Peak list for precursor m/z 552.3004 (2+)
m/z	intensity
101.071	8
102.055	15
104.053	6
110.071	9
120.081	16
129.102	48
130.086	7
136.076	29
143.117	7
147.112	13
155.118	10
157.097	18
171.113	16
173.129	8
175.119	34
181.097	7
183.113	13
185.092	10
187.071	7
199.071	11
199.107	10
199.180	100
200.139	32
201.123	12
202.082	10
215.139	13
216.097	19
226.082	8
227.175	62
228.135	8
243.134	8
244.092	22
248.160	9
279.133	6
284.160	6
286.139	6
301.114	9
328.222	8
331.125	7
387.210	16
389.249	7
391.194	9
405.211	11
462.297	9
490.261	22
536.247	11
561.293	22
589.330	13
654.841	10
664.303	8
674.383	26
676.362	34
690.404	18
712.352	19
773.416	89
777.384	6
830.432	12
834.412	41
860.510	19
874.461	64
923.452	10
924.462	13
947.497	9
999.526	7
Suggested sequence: GVIGLQMGSNK (prob. 99%)
Mods: none; Chemical formula: C46H82N14O15S; Intensity explained: 16%; Cleavages seen: 7 of 10; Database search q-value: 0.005; Residues the ladder does not order: G1-V2, G8-N10
Matched peaks:
| m/z | ion |
|---|---|
| 101.071 | imm Q |
| 104.053 | imm M |
| 129.102 | a2 |
| 130.086 | y1-NH3 |
| 147.112 | y1 |
| 157.097 | b2 |
| 405.211 | y4 |
| 536.247 | y5 |
| 664.303 | y6 |
| 777.384 | y7 |
| 834.412 | y8 |
| 947.497 | y9 |

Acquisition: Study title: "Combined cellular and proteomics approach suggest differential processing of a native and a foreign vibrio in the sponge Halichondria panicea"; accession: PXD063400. Conditions of this sample: organism: Halichondria panicea; material: dissociated sponge cells. The peptides result from digestion with trypsin. Recorded with HCD fragmentation (instrument: Q Exactive Plus).